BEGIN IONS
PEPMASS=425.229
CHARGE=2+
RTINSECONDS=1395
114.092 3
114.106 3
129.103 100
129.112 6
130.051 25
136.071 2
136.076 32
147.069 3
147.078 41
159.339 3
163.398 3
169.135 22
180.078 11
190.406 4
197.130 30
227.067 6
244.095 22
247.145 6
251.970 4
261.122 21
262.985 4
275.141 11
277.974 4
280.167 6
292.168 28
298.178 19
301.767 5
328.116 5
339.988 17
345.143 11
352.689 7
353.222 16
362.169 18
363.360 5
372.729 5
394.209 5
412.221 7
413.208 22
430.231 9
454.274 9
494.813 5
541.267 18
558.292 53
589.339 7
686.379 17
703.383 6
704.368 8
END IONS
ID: YKPVTNQ
ID confidence: confident
Molecular formula: C38H60N10O12
Calculated monoisotopic mass: 848.4392 Da
Intensity explained: 56%
Backbone bonds with an ion: 4 of 6
Measured neutral mass: 848.443 Da
Order not fixed by the main ion series: Y1-K2, P3-V4
Interpreted peaks:
147.078  y1
261.122  y2
362.169  y3
558.292  y5
292.168  b2
589.339  b5
703.383  b6
130.051  y1-NH3
244.095  y2-NH3
345.143  y3-NH3
541.267  y5-NH3
275.141  b2-NH3
169.135  internal PV-CO
197.130  internal PV
280.167  internal PVT-H2O
298.178  internal PVT
412.221  internal PVTN
136.076  immonium Y

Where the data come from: Species of origin: Homo sapiens. Fragmented by HCD.